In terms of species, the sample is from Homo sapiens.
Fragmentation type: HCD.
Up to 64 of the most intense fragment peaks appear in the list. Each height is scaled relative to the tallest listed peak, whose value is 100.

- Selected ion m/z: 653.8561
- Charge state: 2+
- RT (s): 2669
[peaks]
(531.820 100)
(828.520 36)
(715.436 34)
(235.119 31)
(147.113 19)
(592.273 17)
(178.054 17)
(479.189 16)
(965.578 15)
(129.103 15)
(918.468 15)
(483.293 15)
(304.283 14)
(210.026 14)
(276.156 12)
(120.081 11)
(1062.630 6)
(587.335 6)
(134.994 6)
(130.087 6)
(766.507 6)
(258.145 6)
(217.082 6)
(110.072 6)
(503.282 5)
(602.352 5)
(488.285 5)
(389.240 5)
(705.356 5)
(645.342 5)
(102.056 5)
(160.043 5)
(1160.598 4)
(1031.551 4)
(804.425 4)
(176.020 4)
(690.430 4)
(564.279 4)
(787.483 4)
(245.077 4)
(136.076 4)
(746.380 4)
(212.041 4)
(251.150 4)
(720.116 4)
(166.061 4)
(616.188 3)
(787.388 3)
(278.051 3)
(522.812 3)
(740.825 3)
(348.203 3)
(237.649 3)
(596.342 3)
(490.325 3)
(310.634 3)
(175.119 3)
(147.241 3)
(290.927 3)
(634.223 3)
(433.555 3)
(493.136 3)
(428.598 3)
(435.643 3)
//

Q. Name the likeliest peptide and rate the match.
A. DEPHLLVNIEK (secure, 99%)

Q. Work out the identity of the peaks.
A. [(531.820, "y(9)++"), (828.520, "y(7)"), (715.436, "y(6)"), (235.119, "internal PH"), (147.113, "y(1)"), (592.273, "b(5)"), (479.189, "b(4)"), (965.578, "y(8)"), (129.103, "y(1)-H2O"), (918.468, "b(8)"), (483.293, "y(8)++"), (276.156, "y(2)"), (1062.630, "y(9)"), (587.335, "y(10)-H2O++"), (130.087, "y(1)-NH3"), (258.145, "y(2)-H2O"), (217.082, "a(2)"), (110.072, "imm(H)"), (503.282, "y(4)"), (602.352, "y(5)"), (389.240, "y(3)"), (705.356, "b(6)"), (645.342, "prec-NH3++"), (102.056, "imm(E)"), (1160.598, "b(10)"), (1031.551, "b(9)"), (804.425, "b(7)"), (564.279, "a(5)"), (245.077, "b(2)"), (251.150, "internal HL"), (522.812, "y(9)-H2O++"), (348.203, "internal PHL"), (596.342, "y(10)++")]

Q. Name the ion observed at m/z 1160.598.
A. m/z 1160.598 corresponds to b(10), i.e. the first 10 residues (DEPHLLVNIE), charge 1+.

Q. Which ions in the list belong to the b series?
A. b2, b4, b5, b6, b7, b8, b9 and b10.

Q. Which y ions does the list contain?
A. y1, y2, y3, y4, y5, y6, y7, y8, y9 and y10.